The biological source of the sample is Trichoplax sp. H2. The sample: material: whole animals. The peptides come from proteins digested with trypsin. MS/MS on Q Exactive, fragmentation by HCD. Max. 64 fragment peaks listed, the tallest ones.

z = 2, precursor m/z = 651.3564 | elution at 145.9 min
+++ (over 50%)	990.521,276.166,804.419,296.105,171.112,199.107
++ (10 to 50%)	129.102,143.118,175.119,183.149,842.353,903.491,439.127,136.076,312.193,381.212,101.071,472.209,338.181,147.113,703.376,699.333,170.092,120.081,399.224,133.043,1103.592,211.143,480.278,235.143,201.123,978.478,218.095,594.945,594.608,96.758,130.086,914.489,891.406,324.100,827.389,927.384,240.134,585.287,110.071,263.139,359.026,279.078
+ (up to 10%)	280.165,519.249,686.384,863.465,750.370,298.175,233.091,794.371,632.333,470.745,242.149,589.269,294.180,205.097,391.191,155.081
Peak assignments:
mz,ion
175.119,y1+ +R
276.166,y2+ +T
391.191,y3+ +D
519.249,y4+ +Q
632.333,y5+ +I
703.376,y6+ +A
804.419,y7+ +T
903.491,y8+ +V
990.521,y9+ +S
1103.592,y10+ +I
199.107,b2+ +TP
312.193,b3+ +I
399.224,b4+ +S
294.180,b3-H2O+
381.212,b4-H2O+
480.278,b5-H2O+
171.112,a2+
183.149,internal-PI-CO
201.123,internal-IS
211.143,internal-PI
242.149,internal-IQ
280.165,internal-PIS-H2O
298.175,internal-PIS
101.071,immonium Q
Shortlist: {"TPISVTAIQDTR": "99%"}
PTMs: none
Monoisotopic mass: 1300.6987 Da
Matched intensity: 50%
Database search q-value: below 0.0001
Protein: EGF-like domain-containing protein (TRIADDRAFT_57305, B3RZ28)